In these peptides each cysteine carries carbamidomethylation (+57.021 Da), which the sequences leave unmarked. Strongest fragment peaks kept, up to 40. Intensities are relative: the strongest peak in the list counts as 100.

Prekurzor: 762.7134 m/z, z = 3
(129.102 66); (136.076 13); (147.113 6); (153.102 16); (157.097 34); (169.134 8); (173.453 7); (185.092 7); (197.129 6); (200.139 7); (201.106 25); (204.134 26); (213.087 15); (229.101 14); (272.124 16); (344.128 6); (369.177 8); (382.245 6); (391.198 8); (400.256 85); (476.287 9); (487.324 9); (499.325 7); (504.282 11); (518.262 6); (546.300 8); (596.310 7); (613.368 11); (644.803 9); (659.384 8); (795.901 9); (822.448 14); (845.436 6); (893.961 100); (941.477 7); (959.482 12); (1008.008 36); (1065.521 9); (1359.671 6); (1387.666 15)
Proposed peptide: GVDPMPVWRDEEYVNVPVGK (very strong, 99%)
Molecular formula: C103H156N26O31S | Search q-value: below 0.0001 | Protein: Polysulfide reductase, chain A (SMUL_3275, A0AA86APE7) | Observed mass: 2285.118 Da
Peak annotations:
* 129.102 = a(2)
* 136.076 = imm(Y)
* 147.113 = y(1)
* 157.097 = b(2)
* 169.134 = internal PV-28
* 185.092 = internal DP-28
* 197.129 = internal PV
* 201.106 = internal PM-28
* 204.134 = y(2)
* 213.087 = internal DP
* 229.101 = internal PM
* 272.124 = b(3)
* 344.128 = internal DPM
* 369.177 = b(4)
* 382.245 = y(4)-18
* 400.256 = y(4)
* 499.325 = y(5)
* 613.368 = y(6)
* 795.901 = y(13)^2
* 845.436 = y(14)^2
* 893.961 = y(15)^2
* 959.482 = y(16)^2
* 1008.008 = y(17)^2
* 1065.521 = y(18)^2

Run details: Organisms in this study: Sulfurospirillum multivorans and Sulfurospirillum cavolei NBRC 109482. Proteomics of Sulfurospirillum multivorans and Sulfurospirillum cavolei to study fermentative hydrogen production. Cells were grown on pyruvate alone (fermentation) or pyruvate with fumarate as electron acceptor (respiration), and their proteomes were compared to identify the hydrogenase and enzymes involved in fermentation. Peptides were produced with trypsin as the protease. Fragmentation: HCD; instrument: Orbitrap Fusion.